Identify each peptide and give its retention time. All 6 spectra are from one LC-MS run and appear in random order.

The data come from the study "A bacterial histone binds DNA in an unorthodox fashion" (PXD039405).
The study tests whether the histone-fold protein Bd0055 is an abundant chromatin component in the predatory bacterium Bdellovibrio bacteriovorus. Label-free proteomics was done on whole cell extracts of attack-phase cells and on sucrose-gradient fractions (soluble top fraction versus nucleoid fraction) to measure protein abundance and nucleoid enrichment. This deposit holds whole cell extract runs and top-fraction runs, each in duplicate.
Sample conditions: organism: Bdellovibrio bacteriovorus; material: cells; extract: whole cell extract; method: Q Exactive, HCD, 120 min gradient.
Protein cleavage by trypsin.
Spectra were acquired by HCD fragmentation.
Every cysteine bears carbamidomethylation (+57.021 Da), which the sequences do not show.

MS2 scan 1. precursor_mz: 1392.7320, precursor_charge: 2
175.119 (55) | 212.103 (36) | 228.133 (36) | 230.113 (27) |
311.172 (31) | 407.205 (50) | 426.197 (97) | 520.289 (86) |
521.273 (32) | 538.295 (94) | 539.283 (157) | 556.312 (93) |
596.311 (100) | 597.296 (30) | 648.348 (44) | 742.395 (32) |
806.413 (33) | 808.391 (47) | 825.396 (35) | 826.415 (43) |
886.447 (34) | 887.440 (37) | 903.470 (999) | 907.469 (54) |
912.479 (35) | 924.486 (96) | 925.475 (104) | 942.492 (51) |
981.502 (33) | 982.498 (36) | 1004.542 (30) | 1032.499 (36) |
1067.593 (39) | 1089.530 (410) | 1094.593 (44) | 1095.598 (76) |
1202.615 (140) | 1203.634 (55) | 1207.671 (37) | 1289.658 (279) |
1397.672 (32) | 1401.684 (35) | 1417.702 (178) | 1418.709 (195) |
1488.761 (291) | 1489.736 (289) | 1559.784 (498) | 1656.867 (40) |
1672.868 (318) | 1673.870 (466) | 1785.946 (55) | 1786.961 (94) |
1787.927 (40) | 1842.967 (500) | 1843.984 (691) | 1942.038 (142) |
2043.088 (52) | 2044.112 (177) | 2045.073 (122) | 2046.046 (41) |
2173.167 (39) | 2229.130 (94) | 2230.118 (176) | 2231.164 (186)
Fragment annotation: y1 +R (175.119) | y3 +TM (407.205) | y4 +L (520.289) | y5 +Q (648.348) | y7 +GT (806.413) | y8 +P (903.470) | y10 +GE (1089.530) | y11 +I (1202.615) | y12 +S (1289.658) | y13 +Q (1417.702) | y14 +A (1488.761) | y15 +A (1559.784) | y16 +I (1672.868) | y17 +I (1785.946) | y18 +G (1842.967) | y19 +V (1942.038) | y20 +T (2043.088) | y22 +GE (2229.130) | b3 +GAT (230.113) | b6 +VNL (556.312) | b10 (942.492) | y8-17 (886.447) | b3-18 (212.103) | b4-18 (311.172) | b5-17 (426.197) | b6-18 (538.295) | b6-17 (539.283) | b10-18 (924.486) | b11-18 (981.502) | b12-18 (1094.593) | b13-18 (1207.671) | NL internal (228.133) | b11-18 13C (982.498) | y13 13C (1418.709) | y16 13C (1673.870) | y17 13C (1786.961) | y18 13C (1843.984) | y22 13C (2230.118)
Possible sequences:
#1 GATVNLGETVGIIAAQSIGEPGTQLTMR, 0.99
tR = 133.5 min

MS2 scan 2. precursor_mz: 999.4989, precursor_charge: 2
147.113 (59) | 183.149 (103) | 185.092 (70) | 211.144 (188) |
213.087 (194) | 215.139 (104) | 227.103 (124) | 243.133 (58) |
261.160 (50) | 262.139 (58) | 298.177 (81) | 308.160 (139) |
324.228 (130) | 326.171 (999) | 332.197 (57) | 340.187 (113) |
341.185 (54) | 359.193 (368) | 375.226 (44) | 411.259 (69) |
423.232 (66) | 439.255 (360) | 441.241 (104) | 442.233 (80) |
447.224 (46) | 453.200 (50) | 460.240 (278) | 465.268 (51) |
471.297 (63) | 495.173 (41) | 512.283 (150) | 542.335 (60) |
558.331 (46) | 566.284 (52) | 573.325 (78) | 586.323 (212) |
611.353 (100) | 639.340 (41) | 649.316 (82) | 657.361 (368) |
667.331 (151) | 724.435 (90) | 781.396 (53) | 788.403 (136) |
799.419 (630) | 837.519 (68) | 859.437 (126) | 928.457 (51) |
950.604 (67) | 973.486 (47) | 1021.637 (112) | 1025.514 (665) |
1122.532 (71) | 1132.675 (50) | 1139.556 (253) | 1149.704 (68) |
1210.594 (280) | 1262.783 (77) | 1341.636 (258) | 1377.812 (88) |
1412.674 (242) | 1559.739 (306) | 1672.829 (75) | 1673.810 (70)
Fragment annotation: y1 +K (147.113) | y2 +D (262.139) | y3 +P (359.193) | y4 +T (460.240) | y5 +I (573.325) | y7 +PE (799.419) | y8 +E (928.457) | y9 +P (1025.514) | y10 +N (1139.556) | y11 +A (1210.594) | y12 +M (1341.636) | y13 +A (1412.674) | y14 +F (1559.739) | y15 +I (1672.829) | b2 +DP (213.087) | b3 +I (326.171) | b4 +I (439.255) | b5 +F (586.323) | b6 +A (657.361) | b7 +M (788.403) | b8 +A (859.437) | b9 +N (973.486) | y3-18 (341.185) | y4-18 (442.233) | y10-17 (1122.532) | b3-18 (308.160) | a2 (185.092) | a3 (298.177) | a4 (411.259) | a5 (558.331) | PI-28 internal (183.149) | PI internal (211.144) | IT internal (215.139) | PE internal (227.103) | IF internal (261.160) | PII internal (324.228) | IFA internal (332.197) | PEI internal (340.187) | PEPE internal (453.200) | PIIF internal (471.297) | PIIFA internal (542.335) | PEPEI internal (566.284) | PEPEIT internal (667.331)
Possible sequences:
#1 DPIIFAMANPEPEITPDK, 0.99
Probable co-eluting peptide: ELTDYDLQALLLVHDLK, 2+, precursor 1000.05. Ions: b2 (243.133) | y3 (375.226) | y4 (512.283) | y5 (611.353) | y6 (724.435) | y7 (837.519) | y8 (950.604) | y9 (1021.637) | y10 (1149.704) | y11 (1262.783) | y12 (1377.812)
tR = 131.2 min

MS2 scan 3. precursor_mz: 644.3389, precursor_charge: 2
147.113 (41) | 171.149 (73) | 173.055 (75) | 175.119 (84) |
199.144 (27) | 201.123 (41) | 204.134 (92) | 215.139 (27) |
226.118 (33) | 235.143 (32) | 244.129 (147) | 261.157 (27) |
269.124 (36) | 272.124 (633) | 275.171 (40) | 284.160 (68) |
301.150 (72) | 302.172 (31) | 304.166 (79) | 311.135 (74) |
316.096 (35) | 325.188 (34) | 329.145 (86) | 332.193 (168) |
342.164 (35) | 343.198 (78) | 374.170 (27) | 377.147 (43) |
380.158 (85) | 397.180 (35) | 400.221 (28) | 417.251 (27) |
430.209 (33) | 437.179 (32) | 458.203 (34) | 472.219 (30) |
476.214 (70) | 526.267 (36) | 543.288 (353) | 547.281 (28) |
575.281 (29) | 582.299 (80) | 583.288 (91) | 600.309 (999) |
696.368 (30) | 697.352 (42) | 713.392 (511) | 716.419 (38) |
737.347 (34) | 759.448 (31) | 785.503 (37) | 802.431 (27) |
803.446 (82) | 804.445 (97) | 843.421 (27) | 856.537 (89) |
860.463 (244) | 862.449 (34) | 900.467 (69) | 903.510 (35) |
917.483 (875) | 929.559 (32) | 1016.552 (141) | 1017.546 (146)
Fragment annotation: y1 +K (147.113) | y2 +G (204.134) | y3 +A (275.171) | y4 +G (332.193) | y6 +PN (543.288) | y7 +G (600.309) | y8 +L (713.392) | y9 +F (860.463) | y10 +G (917.483) | y11 +V (1016.552) | b2 +GD (173.055) | b3 +V (272.124) | b6 +VGF (575.281) | y7-17 (583.288) | y8-17 (696.368) | a3 (244.129) | VV-28 internal (171.149) | VV internal (199.144) | FL internal (261.157) | GPN internal (269.124) | VGF internal (304.166) | PNGAG internal (397.180) | VGFL internal (417.251)
Possible sequences:
#1 GDVVGFLGPNGAGK, 0.99
tR = 95.8 min

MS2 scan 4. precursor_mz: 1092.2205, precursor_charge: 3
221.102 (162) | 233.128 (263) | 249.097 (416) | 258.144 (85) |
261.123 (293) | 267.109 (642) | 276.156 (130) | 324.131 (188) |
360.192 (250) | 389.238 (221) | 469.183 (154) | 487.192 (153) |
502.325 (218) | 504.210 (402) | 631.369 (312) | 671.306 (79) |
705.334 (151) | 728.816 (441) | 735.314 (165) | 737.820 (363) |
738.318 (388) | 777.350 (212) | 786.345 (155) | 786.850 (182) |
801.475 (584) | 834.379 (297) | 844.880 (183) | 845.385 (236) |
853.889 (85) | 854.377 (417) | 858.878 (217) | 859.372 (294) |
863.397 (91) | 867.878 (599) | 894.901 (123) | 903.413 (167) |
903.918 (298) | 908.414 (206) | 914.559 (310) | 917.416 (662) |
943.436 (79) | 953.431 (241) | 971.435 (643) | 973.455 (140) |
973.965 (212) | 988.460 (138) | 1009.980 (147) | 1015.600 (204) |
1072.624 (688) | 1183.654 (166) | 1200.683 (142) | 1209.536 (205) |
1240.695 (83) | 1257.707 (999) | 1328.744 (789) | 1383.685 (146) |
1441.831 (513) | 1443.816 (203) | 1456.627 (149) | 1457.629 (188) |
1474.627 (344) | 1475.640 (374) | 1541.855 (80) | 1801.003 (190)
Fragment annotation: y2 +EK (276.156) | y3 +L (389.238) | y4 +I (502.325) | y5 +E (631.369) | y7 +GI (801.475) | y8 +I (914.559) | y9 +T (1015.600) | y10 +G (1072.624) | y11 +Q (1200.683) | y12 +G (1257.707) | y13 +A (1328.744) | y14 +I (1441.831) | y17 +PYV (1801.003) | b2 +EH (267.109) | b3 +G (324.131) | b4 +Y (487.192) | b6 +TF (735.314) | b7 +V (834.379) | b8 +H (971.435) | b12 (1474.627) | b12^2+ (737.820) | b13^2+ +P (786.345) | b14^2+ +Y (867.878) | b15^2+ +V (917.416) | b16^2+ +I (973.965) | y2-18 (258.144) | y11-17 (1183.654) | y12-17 (1240.695) | b2-18 (249.097) | b4-18 (469.183) | b8-18 (953.431) | b11-18^2+ (671.306) | b12-18 (1456.627) | b12-17 (1457.629) | b12-18^2+ (728.816) | b13-18^2+ (777.350) | b14-18^2+ (858.878) | b14-17^2+ (859.372) | b15-18^2+ (908.414) | PY-28 internal (233.128) | PY internal (261.123) | PYV internal (360.192) | PYQD internal (504.210) | b12^2+ 13C (738.318) | b13^2+ 13C (786.850) | b12 13C (1475.640)
Possible sequences:
#1 EHGYTFVHPYQDPYVIAGQGTIGIEILEK, 0.99
tR = 124.0 min

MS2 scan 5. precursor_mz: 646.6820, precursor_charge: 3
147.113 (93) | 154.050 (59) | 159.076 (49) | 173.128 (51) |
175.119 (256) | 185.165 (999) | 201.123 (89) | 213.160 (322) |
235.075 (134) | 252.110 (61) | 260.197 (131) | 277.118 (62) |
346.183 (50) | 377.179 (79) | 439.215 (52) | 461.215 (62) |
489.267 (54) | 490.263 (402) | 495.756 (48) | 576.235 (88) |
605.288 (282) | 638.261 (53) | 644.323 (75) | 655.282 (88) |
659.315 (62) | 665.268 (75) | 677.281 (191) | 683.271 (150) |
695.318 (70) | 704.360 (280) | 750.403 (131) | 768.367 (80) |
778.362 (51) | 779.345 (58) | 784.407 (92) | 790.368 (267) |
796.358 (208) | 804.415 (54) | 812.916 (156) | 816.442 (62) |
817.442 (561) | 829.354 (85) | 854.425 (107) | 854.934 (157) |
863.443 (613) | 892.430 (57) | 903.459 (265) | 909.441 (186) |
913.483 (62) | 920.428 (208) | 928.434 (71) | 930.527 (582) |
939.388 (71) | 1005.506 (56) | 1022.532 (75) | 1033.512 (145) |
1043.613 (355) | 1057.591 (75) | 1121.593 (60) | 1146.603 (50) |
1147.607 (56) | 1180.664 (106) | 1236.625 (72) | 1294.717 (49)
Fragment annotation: y1 +R (175.119) | y3 +SD (377.179) | y4 +L (490.263) | y5 +D (605.288) | y6 +V (704.360) | y7 +L (817.442) | y8 +I (930.527) | y9 +L (1043.613) | y10 +H (1180.664) | y11 +N (1294.717) | y14^2+ +GTD (784.407) | y15^2+ +G (812.916) | y16^2+ +T (863.443) | b2 +LV (213.160) | b7 (644.323) | b11 (1121.593) | y15-17^2+ (804.415) | y16-17^2+ (854.934) | b9-18^2+ (439.215) | b10-18^2+ (495.756) | b16-17^2+ (816.442) | a2 (185.165) | TG internal (159.076) | VT-28 internal (173.128) | VT internal (201.123) | NH internal (252.110)
Possible sequences:
#1 LVTGGTDNHLILVDLSDR, 0.99
Probable co-eluting peptide: YSEPSFNNVIITDDNGR, 3+, precursor 647.64. Ions: y3 (346.183) | y5 (576.235) | y6 (677.281) | y7 (790.368) | y8 (903.459) | b8 (939.388)
tR = 110.7 min

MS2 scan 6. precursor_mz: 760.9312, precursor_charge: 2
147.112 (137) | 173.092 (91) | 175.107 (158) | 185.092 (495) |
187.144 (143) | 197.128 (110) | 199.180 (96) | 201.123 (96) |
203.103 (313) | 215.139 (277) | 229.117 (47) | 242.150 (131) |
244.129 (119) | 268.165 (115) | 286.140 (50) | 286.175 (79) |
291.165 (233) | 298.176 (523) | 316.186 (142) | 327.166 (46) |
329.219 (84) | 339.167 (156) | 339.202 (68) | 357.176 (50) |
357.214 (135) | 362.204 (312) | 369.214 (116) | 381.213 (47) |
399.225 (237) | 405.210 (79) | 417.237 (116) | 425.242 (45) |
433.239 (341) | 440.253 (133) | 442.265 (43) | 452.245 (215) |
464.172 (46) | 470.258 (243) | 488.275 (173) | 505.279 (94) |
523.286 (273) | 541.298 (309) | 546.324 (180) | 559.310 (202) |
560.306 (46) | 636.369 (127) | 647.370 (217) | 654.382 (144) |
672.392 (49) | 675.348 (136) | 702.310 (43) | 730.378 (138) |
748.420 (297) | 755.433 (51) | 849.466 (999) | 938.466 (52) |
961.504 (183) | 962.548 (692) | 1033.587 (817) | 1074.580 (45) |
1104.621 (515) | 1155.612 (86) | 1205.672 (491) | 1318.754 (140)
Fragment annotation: y1 +K (147.112) | y3 +SG (291.165) | y4 +A (362.204) | y5 +A (433.239) | y6 +L (546.324) | y7 +T (647.370) | y8 +T (748.420) | y9 +T (849.466) | y9^2+ (425.242) | y10 +I (962.548) | y11 +A (1033.587) | y12 +A (1104.621) | y13 +T (1205.672) | y14 +L (1318.754) | b2 +TT (203.103) | b3 +L (316.186) | b4 +T (417.237) | b5 +A (488.275) | b6 +A (559.310) | b7 +I (672.392) | b2-18 (185.092) | b3-18 (298.176) | b4-18 (399.225) | b5-18 (470.258) | b6-18 (541.298) | b7-18 (654.382) | b8-18 (755.433) | a2 (175.107) | TA internal (173.092) | TL-28 internal (187.144) | TL-18 internal (197.128) | TL internal (215.139) | TAA internal (244.129) | LTA-18 internal (268.165) | LTA internal (286.175) | LTAA internal (357.214)
Possible sequences:
#1 TTLTAAITTTLAASGK, 0.99
tR = 121.5 min